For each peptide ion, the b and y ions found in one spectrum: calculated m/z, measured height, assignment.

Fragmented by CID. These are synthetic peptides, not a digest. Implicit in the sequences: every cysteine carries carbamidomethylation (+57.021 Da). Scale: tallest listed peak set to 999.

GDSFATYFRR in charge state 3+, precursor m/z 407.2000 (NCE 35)
mass=166.114;height=11(y2++) mass=173.056;height=266(b2) mass=175.119;height=129(y1) mass=239.648;height=34(y3++) mass=260.088;height=64(b3)
mass=321.180;height=163(y4++) mass=331.220;height=30(y2) mass=371.703;height=256(y5++) mass=407.156;height=289(b4) mass=407.222;height=289(y6++)
mass=478.193;height=83(b5) mass=478.288;height=83(y3) mass=480.756;height=420(y7++) mass=524.272;height=999(y8++) mass=579.241;height=8(b6)
mass=581.786;height=51(y9++) mass=641.352;height=47(y4) mass=742.304;height=3(b7) mass=742.399;height=3(y5) mass=813.437;height=2(y6)
mass=889.373;height=1(b8)

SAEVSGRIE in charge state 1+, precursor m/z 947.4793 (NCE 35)
mass=288.119;height=30(b3) mass=387.187;height=54(b4) mass=417.246;height=26(y3) mass=474.219;height=63(b5) mass=474.267;height=63(y4)
mass=531.241;height=28(b6) mass=561.299;height=51(y5) mass=660.367;height=701(y6) mass=687.342;height=999(b7) mass=789.410;height=50(y7)
mass=800.426;height=405(b8) mass=860.447;height=28(y8)

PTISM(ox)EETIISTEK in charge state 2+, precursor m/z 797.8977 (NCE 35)
mass=276.155;height=55(y2) mass=312.192;height=85(b3) mass=377.203;height=136(y3) mass=396.229;height=15(y7++) mass=399.224;height=68(b4)
mass=464.235;height=811(y4) mass=525.272;height=57(y9++) mass=546.259;height=44(b5) mass=577.319;height=599(y5) mass=598.789;height=68(y10++)
mass=642.305;height=173(y11++) mass=675.302;height=113(b6) mass=690.403;height=257(y6) mass=698.847;height=206(y12++) mass=749.371;height=62(y13++)
mass=791.451;height=255(y7) mass=804.344;height=45(b7) mass=905.392;height=130(b8) mass=920.494;height=254(y8) mass=1018.476;height=343(b9)
mass=1049.536;height=511(y9) mass=1131.560;height=353(b10) mass=1196.572;height=272(y10) mass=1218.592;height=56(b11) mass=1283.604;height=999(y11)
mass=1319.640;height=65(b12) mass=1396.688;height=373(y12) mass=1448.682;height=40(b13) mass=1497.735;height=77(y13)

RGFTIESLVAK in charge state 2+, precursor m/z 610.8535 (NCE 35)
mass=214.130;height=3(b2) mass=218.150;height=268(y2) mass=288.169;height=10(b5++) mass=317.218;height=123(y3) mass=352.690;height=10(b6++)
mass=361.198;height=8(b3) mass=380.234;height=4(y7++) mass=396.206;height=40(b7++) mass=430.302;height=66(y4) mass=430.758;height=9(y8++)
mass=452.748;height=59(b8++) mass=462.246;height=24(b4) mass=502.282;height=57(b9++) mass=504.292;height=1(y9++) mass=517.334;height=244(y5)
mass=537.801;height=11(b10++) mass=575.330;height=95(b5) mass=646.377;height=41(y6) mass=704.373;height=316(b6) mass=759.461;height=14(y7)
mass=791.405;height=231(b7) mass=860.509;height=23(y8) mass=904.489;height=763(b8) mass=1003.557;height=999(b9) mass=1007.577;height=13(y9)
mass=1064.599;height=68(y10) mass=1074.594;height=643(b10)

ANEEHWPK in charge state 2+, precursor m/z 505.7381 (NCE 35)
mass=147.113;height=76(y1) mass=186.087;height=128(b2) mass=244.166;height=612(y2) mass=284.156;height=52(y4++) mass=291.119;height=6(b5++)
mass=315.130;height=152(b3) mass=384.159;height=72(b6++) mass=413.198;height=857(y6++) mass=430.245;height=999(y3) mass=432.685;height=460(b7++)
mass=444.173;height=125(b4) mass=567.304;height=574(y4) mass=581.231;height=330(b5) mass=696.346;height=779(y5) mass=767.311;height=547(b6)
mass=825.389;height=609(y6) mass=864.363;height=396(b7) mass=939.432;height=40(y7)